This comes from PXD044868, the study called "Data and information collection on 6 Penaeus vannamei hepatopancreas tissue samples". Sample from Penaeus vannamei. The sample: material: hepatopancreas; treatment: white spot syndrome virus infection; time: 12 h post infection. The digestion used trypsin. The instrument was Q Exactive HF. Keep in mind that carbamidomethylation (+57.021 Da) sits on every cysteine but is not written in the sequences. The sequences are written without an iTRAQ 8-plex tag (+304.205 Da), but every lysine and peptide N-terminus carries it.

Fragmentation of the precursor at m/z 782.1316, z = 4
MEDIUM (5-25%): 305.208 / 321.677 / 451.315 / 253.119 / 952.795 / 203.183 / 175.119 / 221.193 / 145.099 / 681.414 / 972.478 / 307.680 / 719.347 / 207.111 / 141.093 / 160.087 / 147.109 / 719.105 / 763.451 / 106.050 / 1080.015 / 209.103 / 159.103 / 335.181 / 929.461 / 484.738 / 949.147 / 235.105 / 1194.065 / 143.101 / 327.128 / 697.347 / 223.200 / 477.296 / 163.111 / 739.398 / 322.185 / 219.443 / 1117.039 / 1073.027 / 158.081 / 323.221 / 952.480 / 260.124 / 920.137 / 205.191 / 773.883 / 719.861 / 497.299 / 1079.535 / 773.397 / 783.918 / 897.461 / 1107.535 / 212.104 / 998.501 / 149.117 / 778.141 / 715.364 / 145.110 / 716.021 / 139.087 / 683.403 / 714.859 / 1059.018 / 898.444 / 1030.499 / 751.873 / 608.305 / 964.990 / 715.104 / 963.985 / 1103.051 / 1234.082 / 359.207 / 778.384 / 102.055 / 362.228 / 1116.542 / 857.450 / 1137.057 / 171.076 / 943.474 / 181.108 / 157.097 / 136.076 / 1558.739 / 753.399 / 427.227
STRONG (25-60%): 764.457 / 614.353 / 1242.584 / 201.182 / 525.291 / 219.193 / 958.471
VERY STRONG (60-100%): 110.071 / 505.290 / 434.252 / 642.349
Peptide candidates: {"EAHPNDVDQTRPEIPRPSPESESFS": "99%"}
Modified residues: only the fixed ones; Theoretical neutral mass: 3124.5004 Da; Intensity explained: 40%; Cleavages seen: 12 of 24; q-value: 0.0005; Peptide ends: one end was not made by the enzyme
Fragment ions: 110.071 H immonium, 505.290 b2, 434.252 b1, 642.349 b3, 614.353 a3, 1242.584 y22++, 958.471 b23+++, 321.677 b3++, 253.119 y2, 972.478 y17++, 106.050 y1, 929.461 b22+++, 484.738 b6++, 235.105 y2-H2O, 1194.065 y21++, 327.128 PND internal, 697.347 b10-H2O++, 477.296 a2, 739.398 b4, 1079.535 y19++, 1234.082 y22-NH3++, 102.055 E immonium, 857.450 b20+++, 1137.057 y20++, 1558.739 y14, 427.227 b5++